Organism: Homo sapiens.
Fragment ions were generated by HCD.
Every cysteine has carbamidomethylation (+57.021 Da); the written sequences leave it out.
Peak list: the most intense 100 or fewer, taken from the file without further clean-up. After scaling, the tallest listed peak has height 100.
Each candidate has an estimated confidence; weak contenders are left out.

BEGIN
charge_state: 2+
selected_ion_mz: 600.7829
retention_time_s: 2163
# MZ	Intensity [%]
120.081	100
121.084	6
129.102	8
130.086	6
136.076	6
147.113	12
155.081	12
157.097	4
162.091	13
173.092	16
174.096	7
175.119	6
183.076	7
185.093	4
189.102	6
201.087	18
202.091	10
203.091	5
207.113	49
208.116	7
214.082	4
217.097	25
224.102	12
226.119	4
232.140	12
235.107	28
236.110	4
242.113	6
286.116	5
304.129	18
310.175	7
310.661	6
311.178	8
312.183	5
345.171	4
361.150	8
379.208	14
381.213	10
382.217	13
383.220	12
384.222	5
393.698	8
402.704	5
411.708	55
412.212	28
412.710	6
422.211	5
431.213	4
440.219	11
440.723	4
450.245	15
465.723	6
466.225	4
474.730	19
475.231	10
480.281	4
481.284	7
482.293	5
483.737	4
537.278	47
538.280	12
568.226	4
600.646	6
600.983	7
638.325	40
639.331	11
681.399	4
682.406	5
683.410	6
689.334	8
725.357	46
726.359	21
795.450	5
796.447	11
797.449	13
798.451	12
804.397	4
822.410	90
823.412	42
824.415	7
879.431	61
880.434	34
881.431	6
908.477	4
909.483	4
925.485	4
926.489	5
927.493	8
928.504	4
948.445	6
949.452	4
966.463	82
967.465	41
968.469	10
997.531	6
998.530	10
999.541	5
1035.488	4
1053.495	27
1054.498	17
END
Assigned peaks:
* 120.08 = immonium F
* 121.08 = immonium F iso1
* 155.08 = internal-GP
* 157.10 = internal-PS-CO
* 175.12 = y1
* 185.09 = internal-PS
* 207.11 = a2
* 208.12 = a2 iso1
* 217.10 = b2-H2O
* 224.10 = internal-SGP-H2O
* 232.14 = y2
* 235.11 = b2
* 236.11 = b2 iso1
* 242.11 = internal-SGP
* 304.13 = b3-H2O
* 310.66 = y6-H2O++
* 361.15 = b4-H2O
* 379.21 = y3
* 402.70 = y8-H2O++
* 411.71 = y8++
* 412.21 = y8++ iso1
* 412.71 = y8++ iso2
* 431.21 = y9-H2O++
* 440.22 = y9++
* 440.72 = y9++ iso1
* 450.25 = y4
* 474.73 = y10-H2O++
* 475.23 = y10-H2O++ iso1
* 483.74 = y10++
* 537.28 = y5
* 538.28 = y5 iso1
* 638.33 = y6
* 639.33 = y6 iso1
* 725.36 = y7
* 726.36 = y7 iso1
* 804.40 = y8-H2O
* 822.41 = y8
* 823.41 = y8 iso1
* 824.42 = y8 iso2
* 879.43 = y9
* 880.43 = y9 iso1
* 881.43 = y9 iso2
* 948.45 = y10-H2O
* 949.45 = y10-H2O iso1
* 966.46 = y10
* 967.47 = y10 iso1
* 968.47 = y10 iso2
* 1035.49 = y11-H2O
* 1053.50 = y11
* 1054.50 = y11 iso1
Leading candidate: FSSGPSTSAFGR
Est. probability: 99%
Mods: none
Elemental formula: C52H77N15O18
Error: -4.9 ppm
Measured neutral mass: 1199.551 Da
Order not fixed by the main ion series: none